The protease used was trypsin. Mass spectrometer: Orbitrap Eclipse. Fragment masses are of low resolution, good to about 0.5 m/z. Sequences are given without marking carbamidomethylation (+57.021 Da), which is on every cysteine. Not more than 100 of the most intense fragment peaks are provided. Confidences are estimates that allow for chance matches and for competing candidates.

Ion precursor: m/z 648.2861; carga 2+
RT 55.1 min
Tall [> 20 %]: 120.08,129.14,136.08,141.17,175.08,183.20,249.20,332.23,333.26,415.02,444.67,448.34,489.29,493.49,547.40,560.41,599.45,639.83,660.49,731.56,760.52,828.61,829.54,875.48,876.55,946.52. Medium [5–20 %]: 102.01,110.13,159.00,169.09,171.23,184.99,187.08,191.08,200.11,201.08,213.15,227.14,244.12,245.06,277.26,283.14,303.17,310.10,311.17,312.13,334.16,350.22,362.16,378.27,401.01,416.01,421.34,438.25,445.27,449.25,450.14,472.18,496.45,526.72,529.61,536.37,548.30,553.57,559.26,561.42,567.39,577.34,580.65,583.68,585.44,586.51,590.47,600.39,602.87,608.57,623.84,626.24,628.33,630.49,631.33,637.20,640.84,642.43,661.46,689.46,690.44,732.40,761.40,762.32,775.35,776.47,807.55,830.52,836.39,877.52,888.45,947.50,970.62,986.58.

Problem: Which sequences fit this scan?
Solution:
#1 DSFADAEAWQR, 99%

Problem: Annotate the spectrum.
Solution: {"303.17": "y_2", "489.29": "y_3", "560.41": "y_4", "689.46": "y_5", "760.52": "y_6", "875.48": "y_7", "946.52": "y_8", "547.40": "y_9++", "350.22": "b_3", "421.34": "b_4", "536.37": "b_5", "332.23": "b_3-H2O", "175.08": "a_2 or y_1", "120.08": "Imm-F", "761.40": "y_6 M+1", "876.55": "y_7 M+1", "947.50": "y_8 M+1"}

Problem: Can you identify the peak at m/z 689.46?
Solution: The signal at m/z 689.46 corresponds to y_5, namely the last 5 residues (EAWQR), charge 1+.

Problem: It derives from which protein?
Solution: Rhoptry protein ROP14 (ROP14, A0A125YXB1), residues 134 to 144.

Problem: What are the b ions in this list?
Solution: b3, b4 and b5.

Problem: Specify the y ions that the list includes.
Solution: y2, y3, y4, y5, y6, y7, y8 and y9.